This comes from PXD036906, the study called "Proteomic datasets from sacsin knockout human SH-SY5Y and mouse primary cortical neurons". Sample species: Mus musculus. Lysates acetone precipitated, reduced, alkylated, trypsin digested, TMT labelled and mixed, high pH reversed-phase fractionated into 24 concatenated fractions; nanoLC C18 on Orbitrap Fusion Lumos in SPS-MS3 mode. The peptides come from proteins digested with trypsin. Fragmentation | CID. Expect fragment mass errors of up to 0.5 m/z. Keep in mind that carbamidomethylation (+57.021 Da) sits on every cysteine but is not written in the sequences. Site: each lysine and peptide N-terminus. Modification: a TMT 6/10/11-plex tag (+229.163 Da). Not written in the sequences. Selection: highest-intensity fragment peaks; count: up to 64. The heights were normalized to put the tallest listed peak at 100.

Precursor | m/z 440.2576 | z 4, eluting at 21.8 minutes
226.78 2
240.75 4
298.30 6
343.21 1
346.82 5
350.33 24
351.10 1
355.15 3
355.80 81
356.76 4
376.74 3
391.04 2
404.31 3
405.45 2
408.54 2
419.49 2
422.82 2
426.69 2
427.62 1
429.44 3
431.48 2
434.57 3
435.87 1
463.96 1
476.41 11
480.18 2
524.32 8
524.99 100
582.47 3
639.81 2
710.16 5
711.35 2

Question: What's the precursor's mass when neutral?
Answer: It comes to 1757.001 Da, via (m/z − 1.00728) × 4.

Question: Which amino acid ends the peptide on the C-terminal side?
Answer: R, that is, arginine.

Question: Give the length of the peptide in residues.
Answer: 11 residues long.

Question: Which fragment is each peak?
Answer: 240.75 = b2++, 298.30 = b3++, 350.33 = y7+++, 355.80 = b4++, 404.31 = b5++, 476.41 = y6++, 524.99 = y7++, 582.47 = y8++, 639.81 = y9++

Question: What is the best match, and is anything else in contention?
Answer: LHDDPPQKPPR
Confidence: confident
Alternative assignments: none

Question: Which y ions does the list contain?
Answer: y6, y7, y8 and y9.

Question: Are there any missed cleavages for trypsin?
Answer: No.

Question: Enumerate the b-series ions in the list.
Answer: b2, b3, b4 and b5.